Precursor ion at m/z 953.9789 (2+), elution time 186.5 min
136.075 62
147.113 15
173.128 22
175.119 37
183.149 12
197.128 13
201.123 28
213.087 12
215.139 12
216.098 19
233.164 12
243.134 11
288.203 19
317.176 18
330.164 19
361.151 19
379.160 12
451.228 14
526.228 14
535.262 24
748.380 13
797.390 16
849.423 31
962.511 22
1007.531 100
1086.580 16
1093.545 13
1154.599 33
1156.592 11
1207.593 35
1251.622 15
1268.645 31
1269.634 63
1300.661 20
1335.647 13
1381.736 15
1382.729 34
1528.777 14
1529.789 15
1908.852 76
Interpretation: YSQFINFPIYVWSSR
Probability correct: 0.99
Chemical formula: C93H127N21O23 | Calculated mass: 1905.9414 Da | Mass error: +1.0 ppm | Neutral mass: 1905.943 Da | Order taken from the database: Y1-Q3, P8-I9, Y10-V11, W12-S14
Interpreted peaks:
136.075 62 imm Y
147.113 15 unassigned
173.128 22 unassigned
175.119 37 y1
183.149 12 unassigned
197.128 13 unassigned
201.123 28 unassigned
213.087 12 unassigned
215.139 12 unassigned
216.098 19 internal SQ
233.164 12 unassigned
243.134 11 unassigned
288.203 19 unassigned
317.176 18 unassigned
330.164 19 unassigned
361.151 19 b3-H2O
379.160 12 b3
451.228 14 unassigned
526.228 14 b4
535.262 24 y4
748.380 13 unassigned
797.390 16 y6
849.423 31 unassigned
962.511 22 unassigned
1007.531 100 y8
1086.580 16 unassigned
1093.545 13 b9-NH3
1154.599 33 y9
1156.592 11 unassigned
1207.593 35 unassigned
1251.622 15 y10-NH3
1268.645 31 y10
1269.634 63 unassigned
1300.661 20 unassigned
1335.647 13 unassigned
1381.736 15 y11
1382.729 34 unassigned
1528.777 14 unassigned
1529.789 15 unassigned
1908.852 76 unassigned
Likely co-fragmented peptide: TVEMLQNMITSGMNIAR/2 at m/z 954.97, with b2 201.123, b3 330.164, y7 748.380, y8 849.423, y9 962.511, y11 1207.593, y12 1335.647

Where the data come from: Species of origin: Schistosoma mansoni. Sample conditions: material: male posterior third (back end); time: adult, 45 days after mouse infection; sex: male. Proteins were digested with trypsin.